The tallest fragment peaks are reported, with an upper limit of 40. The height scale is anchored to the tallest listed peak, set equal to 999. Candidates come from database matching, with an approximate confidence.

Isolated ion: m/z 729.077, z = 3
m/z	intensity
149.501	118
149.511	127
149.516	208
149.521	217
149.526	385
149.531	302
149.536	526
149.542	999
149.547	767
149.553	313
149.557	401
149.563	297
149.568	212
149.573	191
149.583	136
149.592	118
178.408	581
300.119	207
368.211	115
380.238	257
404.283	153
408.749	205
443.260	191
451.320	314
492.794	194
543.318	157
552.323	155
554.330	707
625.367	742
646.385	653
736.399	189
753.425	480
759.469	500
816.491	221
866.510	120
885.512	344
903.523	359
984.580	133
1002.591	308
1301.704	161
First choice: [+304.2071]-VNQIGSVTESIQACK[+304.2071] (0.50) or [+304.2071]-VNQIGSVTESLQACK[+304.2071] (0.50)
The I/L forms fit the peaks equally well.
Fragment ions under the best match: 451.320 is y1, 554.330 is y2, 625.367 is y3, 753.425 is y4, 866.510 is y5, 404.283 is b1, 646.385 is b3, 759.469 is b4, 816.491 is b5, 903.523 is b6, 1002.591 is b7, 736.399 is y4-NH3, 885.512 is b6-H2O, 984.580 is b7-H2O, 1301.704 is b10-H2O

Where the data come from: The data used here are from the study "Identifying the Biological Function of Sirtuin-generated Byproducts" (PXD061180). The sample originates from Homo sapiens. Conditions of this sample: strain: HCT116; material: cell lysate; extract: soluble fraction after 48-58 °C heat gradient; multiplexed treatments: water control, O-acetyl-ADP-ribose, ADP-ribose, nicotinamide, NAD, AMP (1 mM each). The proteins underwent trypsin digestion. Tandem mass spectra were obtained on Orbitrap Fusion Lumos by means of HCD fragmentation.